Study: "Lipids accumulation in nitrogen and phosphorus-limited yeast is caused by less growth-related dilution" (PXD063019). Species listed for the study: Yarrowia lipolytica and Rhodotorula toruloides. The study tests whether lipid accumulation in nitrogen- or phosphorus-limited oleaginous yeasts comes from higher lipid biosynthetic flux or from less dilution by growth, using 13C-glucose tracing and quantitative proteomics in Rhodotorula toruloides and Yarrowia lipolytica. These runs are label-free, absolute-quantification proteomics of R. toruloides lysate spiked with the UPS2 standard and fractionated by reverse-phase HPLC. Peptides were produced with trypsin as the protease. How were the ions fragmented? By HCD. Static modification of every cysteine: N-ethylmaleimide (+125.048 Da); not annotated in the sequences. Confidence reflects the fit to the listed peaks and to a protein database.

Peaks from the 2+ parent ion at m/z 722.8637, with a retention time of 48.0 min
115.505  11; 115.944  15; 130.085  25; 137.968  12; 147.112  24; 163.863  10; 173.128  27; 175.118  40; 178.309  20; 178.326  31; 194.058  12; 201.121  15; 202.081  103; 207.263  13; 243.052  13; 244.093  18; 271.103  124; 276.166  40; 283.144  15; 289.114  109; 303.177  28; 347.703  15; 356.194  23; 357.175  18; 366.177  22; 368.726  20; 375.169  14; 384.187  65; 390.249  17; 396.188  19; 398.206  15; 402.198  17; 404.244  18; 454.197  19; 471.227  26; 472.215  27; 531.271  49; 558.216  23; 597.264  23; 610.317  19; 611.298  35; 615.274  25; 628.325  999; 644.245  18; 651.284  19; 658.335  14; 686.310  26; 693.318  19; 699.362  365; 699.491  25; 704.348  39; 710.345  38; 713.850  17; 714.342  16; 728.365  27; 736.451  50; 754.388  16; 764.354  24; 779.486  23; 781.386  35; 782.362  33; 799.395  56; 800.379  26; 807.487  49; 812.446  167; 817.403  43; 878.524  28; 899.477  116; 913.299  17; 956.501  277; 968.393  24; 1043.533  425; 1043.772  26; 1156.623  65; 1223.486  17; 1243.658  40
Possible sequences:
* SNSLSGSLAPPMQR, near certain, 99%
Modified residues: none | Calculated monoisotopic mass: 1443.7140 Da | Precursor mass error: -0.8 ppm | Intensity explained: 75% | Bond coverage: 11 of 13 | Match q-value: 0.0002
Annotation: {"y1": 175.118, "y2": 303.177, "y4": 531.271, "y5": 628.325, "y6": 699.362, "y7": 812.446, "y8": 899.477, "y9": 956.501, "y10": 1043.533, "y11": 1156.623, "y12": 1243.658, "b2": 202.081, "b3": 289.114, "b4": 402.198, "b9": 817.403, "y5-NH3": 611.298, "y7-NH3++": 398.206, "b3-H2O": 271.103, "b4-H2O": 384.187, "b5-H2O": 471.227, "b7-H2O": 615.274, "b8-H2O": 728.365, "b9-H2O": 799.395, "b9-NH3": 800.379, "p-H2O++": 713.850, "p-NH3++": 714.342}